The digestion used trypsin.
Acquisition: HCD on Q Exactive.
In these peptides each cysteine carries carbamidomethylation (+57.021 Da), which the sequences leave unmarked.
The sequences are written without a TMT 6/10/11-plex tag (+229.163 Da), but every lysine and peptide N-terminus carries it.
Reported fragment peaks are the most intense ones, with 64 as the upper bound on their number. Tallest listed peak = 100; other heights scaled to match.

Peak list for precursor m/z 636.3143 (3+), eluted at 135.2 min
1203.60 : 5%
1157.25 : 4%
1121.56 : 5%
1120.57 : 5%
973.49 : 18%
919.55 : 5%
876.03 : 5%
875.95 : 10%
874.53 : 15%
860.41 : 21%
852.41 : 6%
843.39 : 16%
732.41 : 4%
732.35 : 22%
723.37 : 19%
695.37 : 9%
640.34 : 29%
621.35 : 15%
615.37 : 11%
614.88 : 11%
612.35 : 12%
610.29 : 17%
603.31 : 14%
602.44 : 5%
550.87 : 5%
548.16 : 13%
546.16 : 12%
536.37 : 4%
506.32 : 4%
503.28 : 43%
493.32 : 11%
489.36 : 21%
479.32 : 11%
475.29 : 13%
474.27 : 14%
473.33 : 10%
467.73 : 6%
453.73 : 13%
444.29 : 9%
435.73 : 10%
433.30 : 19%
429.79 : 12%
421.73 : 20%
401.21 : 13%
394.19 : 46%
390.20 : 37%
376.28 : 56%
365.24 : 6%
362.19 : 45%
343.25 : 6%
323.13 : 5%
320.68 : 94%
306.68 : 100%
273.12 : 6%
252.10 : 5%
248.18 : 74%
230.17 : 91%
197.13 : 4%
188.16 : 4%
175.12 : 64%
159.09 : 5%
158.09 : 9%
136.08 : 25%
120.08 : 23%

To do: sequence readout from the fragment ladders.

The precursor at m/z 636.3143 with charge 3+ has a neutral mass of 1905.921 Da.

y series, reading in from the C-terminus, initial value water plus a proton (19.018):
y1 175.12: +156.10 = R
y ion 474.27: +299.15 = maybe L/I + W; order not shown
y ion 603.31: +129.04 = E
y ion 732.35: +129.04 = E
y ion 860.41: +128.06 = Q
y ion 973.49: +113.08 = L/I
y ion 1120.57: +147.08 = F
From: last y ion; to: whole peptide (MH+); difference: 786.36 = an open gap

b ladder (N-terminus first), start = proton (1.007):
b1 390.20: +389.19 = C(+57.02) with the terminal +229.16
b2 503.28: +113.08 = L/I
b3 640.34: +137.06 = H

Between the cleavages of b 640.34 and y 1120.57, by the precursor mass: 147.03 = M(+15.99)

What the steps support is CLHM(+15.99)FLQEE<299.15>R; they leave the rest open. Any L could be I.

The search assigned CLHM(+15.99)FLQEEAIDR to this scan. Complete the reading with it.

AID accounts for the 299.15 gap (calc. 299.148).
Total: 1905.928 Da calculated, 1905.921 Da from the precursor.

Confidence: 0.99
Ion assignments:
  320.68 b3++
  230.17 whole tag
  175.12 y1
  394.19 b4++
  503.28 b2
  390.20 b1
  640.34 b3
  120.08 imm(F)
  732.35 y6
  860.41 y7
  973.49 y8
  843.39 y7-NH3
  474.27 y4
  603.31 y5
  475.29 a2
  612.35 a3
  158.09 y1-NH3
  273.12 y2-NH3
  467.73 b5++
  1121.56 y9 isotope
  1203.60 y10-CH4SO
  1120.57 y9